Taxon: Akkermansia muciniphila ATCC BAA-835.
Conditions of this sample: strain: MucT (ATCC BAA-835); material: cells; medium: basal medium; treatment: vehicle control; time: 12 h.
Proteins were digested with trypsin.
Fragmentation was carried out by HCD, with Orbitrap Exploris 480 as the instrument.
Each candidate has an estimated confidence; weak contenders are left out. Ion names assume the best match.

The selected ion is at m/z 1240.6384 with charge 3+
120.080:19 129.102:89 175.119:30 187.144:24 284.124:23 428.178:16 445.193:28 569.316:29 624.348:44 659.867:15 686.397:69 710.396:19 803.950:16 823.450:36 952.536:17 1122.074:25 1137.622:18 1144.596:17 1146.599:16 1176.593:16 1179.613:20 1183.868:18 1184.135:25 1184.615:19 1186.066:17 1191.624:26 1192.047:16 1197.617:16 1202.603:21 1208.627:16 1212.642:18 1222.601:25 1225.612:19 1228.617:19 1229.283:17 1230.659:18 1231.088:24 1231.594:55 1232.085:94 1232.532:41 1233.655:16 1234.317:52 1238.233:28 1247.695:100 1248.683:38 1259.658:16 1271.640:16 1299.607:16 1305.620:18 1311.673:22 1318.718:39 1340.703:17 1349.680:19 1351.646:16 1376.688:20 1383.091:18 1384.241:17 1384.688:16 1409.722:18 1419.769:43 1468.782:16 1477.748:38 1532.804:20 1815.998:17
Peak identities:
| m/z | ion |
|---|---|
| 120.080 | b3-H2O++ |
| 175.119 | y1+ |
| 284.124 | internal APD |
| 428.178 | internal PDTN |
| 624.348 | y11++ |
| 659.867 | y12++ |
| 686.397 | y6+ |
| 710.396 | y13++ |
| 823.450 | y7+ |
| 952.536 | b10+ |
| 1122.074 | y21++ |
| 1184.615 | b12-H2O+ |
| 1202.603 | b12+ |
| 1228.617 | b25-NH3++ |
| 1230.659 | y11-NH3+ |
| 1247.695 | y11+ |
| 1259.658 | y24++ |
| 1318.718 | y12+ |
| 1349.680 | b13+ |
| 1384.688 | y26++ |
| 1419.769 | y13+ |
| 1477.748 | b15+ |
| 1815.998 | y17+ |
Peptide call: GAKPIASLDVFCFGAPDTNPADITAPDVIHPLGIMR, 0.90
Mods: none; Calculated monoisotopic mass: 3718.8851 Da; Mass error: +2.2 ppm; Bond coverage: 11 of 35; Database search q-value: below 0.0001; Organism: Akkermansia muciniphila; Measured neutral mass: 3718.893 Da; Residues whose order the peaks leave open: G1-V10, F11-C12, G14-A15, P16-N19, P20-I23, P26-I29, P31-M35